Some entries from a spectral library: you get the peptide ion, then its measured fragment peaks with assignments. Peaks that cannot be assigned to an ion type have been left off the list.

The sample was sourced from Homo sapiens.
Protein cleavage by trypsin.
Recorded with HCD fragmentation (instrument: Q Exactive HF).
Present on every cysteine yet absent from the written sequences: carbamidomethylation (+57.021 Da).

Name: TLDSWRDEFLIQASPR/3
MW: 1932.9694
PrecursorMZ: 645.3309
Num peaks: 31
159.092 13 imm W
175.119 31 y1
187.144 94 a2
201.123 18 internal LD-CO
215.139 29 b2
229.117 5 internal LD
242.150 6 internal IQ
255.145 28 y2-NH3
270.648 6 y5-H2O 2+
272.171 15 y2
359.204 18 y3
430.241 65 y4
540.286 11 y5-H2O
541.273 23 y5-NH3
558.299 96 y5
671.384 57 y6
759.391 11 b6
784.461 18 y7
802.917 47 y13 2+
851.417 13 y14-H2O 2+
860.425 100 y14 2+
874.412 5 b7
916.976 5 y15 2+
931.539 6 y8
975.455 6 a8
1003.442 27 b8
1122.520 5 a9
1150.520 49 b9
1175.587 5 y10
1263.598 41 b10
1376.688 12 b11
Posterior probability: 99%

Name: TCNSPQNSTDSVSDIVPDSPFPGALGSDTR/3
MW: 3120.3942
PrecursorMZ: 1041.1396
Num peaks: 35
226.118 4 internal PQ
262.086 6 b2
276.167 27 y2
282.109 3 internal PDS-H2O
300.119 12 internal PDS
340.161 4 internal PQN
427.192 3 internal NSPQ
437.226 10 y9 2+
463.160 12 b4
535.250 8 y5
544.241 5 internal PDSPF
602.798 3 y12 2+
643.265 7 internal PQNSTD
648.332 7 y6
688.267 7 b6
700.336 3 y14-NH3 2+
708.842 18 y14 2+
776.393 6 y8
785.295 3 b7-NH3
872.328 3 b8-NH3
873.444 47 y9
889.353 5 b8
990.405 3 b9
1020.505 7 y10
1105.421 5 b10
1117.562 28 y11
1204.597 29 y12
1273.525 3 b12-H2O
1274.512 3 b12-NH3
1291.513 4 b12
1319.626 8 y13
1398.678 6 y14-H2O
1416.676 100 y14
1476.569 3 b14-NH3
1515.750 7 y15
Posterior probability: 99%

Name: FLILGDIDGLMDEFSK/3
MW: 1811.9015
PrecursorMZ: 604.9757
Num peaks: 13
129.102 18 y1-H2O
233.165 44 a2
234.145 20 y2
245.076 13 internal DE
261.159 72 b2
286.138 16 internal LGD
374.243 36 b3
381.213 32 y3
399.222 19 internal ILGD
510.252 16 y4
625.277 57 y5
756.323 100 y6
1041.462 14 y9
Posterior probability: 99%

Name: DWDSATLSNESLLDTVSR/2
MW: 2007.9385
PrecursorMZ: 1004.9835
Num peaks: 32
159.092 24 imm W
175.119 15 y1
262.151 11 y2
274.120 27 a2
284.103 9 b2-H2O
302.114 30 b2
417.137 18 b3
462.268 30 y4
486.161 5 b4-H2O
504.171 10 b4
557.198 4 b5-H2O
577.293 25 y5
658.236 16 b6-H2O
676.257 11 b6
690.378 21 y6
771.328 5 b7-H2O
803.460 14 y7
890.491 39 y8
1019.550 17 y9
1116.548 8 y10-NH3
1133.577 42 y10
1203.579 12 y11-NH3
1220.608 100 y11
1315.682 5 y12-H2O
1316.679 5 y12-NH3
1333.698 41 y12
1417.724 5 y13-NH3
1434.739 55 y13
1488.757 5 y14-NH3
1505.793 15 y14
1592.804 13 y15
1707.826 4 y16
Posterior probability: 99%

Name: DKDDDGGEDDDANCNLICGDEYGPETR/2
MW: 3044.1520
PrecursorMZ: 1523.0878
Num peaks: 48
226.118 3 b2-H2O
231.061 2 internal DD
244.130 2 b2
276.166 22 y2
341.146 3 b3-H2O
359.156 3 b3
474.186 13 b4
502.261 15 y4
559.284 41 y5
571.191 2 b5-H2O
589.212 28 b5
722.345 28 y6
832.295 6 b8
833.377 3 y7-H2O
851.390 56 y7
929.311 3 b9-H2O
947.320 26 b9
966.412 10 y8
1023.436 44 y9
1044.338 3 b10-H2O
1062.344 18 b10
1159.357 3 b11-H2O
1165.446 6 y10-H2O
1166.452 8 y10-NH3
1177.385 20 b11
1183.468 100 y10
1230.402 3 b12-H2O
1231.412 3 b12-H2O iso1
1248.410 8 b12
1296.551 45 y11
1362.454 11 b13
1409.636 18 y12
1465.579 7 y26 2+
1514.086 7 parent-H2O 2+
1514.578 23 parent-NH3 2+
1636.548 3 b15
1683.714 15 y14
1749.625 9 b16
1797.741 16 y15
1862.699 9 b17
1868.790 22 y16
1983.811 11 y17
2022.718 3 b18
2098.841 6 y18
2194.801 3 b20
2196.837 3 y19-NH3
2456.978 13 y22
2571.970 3 y23
Posterior probability: 99%